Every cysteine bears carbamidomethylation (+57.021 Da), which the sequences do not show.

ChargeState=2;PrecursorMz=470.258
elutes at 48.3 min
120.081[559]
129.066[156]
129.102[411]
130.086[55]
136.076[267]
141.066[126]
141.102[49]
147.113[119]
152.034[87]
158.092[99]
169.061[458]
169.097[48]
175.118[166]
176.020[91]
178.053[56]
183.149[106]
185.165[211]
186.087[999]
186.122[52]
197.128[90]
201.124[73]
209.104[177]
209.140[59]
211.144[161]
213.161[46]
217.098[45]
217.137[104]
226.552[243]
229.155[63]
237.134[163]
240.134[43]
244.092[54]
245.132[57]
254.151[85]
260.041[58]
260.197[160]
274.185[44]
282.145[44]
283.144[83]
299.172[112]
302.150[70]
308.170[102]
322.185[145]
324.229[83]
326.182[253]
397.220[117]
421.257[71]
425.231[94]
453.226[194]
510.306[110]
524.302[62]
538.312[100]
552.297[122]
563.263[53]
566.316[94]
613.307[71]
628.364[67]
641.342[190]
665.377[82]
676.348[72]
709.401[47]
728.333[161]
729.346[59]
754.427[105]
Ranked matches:
1. GQIMLAHVA - 99%
Molecular formula: C41H70N12O11S; Matched intensity: 35%; Bonds covered: 5 of 8; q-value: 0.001; Source protein: Dihydrolipoyl dehydrogenase (Ferpe_0825, H9UBP8)
Peak annotations:
- b2, 186.087
- b2-NH3, 169.061
- y3, 326.182
- int(MLAH), 453.226
- y6, 641.342
- int(LAH), 322.185
- y4, 397.220
- b3, 299.172
- y5, 510.306
- y7, 754.427
- y3-H2O, 308.170
- a2, 158.092
- int(LAHV), 421.257
- b3-NH3, 282.145

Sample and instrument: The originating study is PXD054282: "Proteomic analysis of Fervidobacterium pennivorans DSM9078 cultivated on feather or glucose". The sample material stems from Fervidobacterium pennivorans DSM 9078. Digestion of the proteins employed trypsin. Recorded on Orbitrap Exploris 480.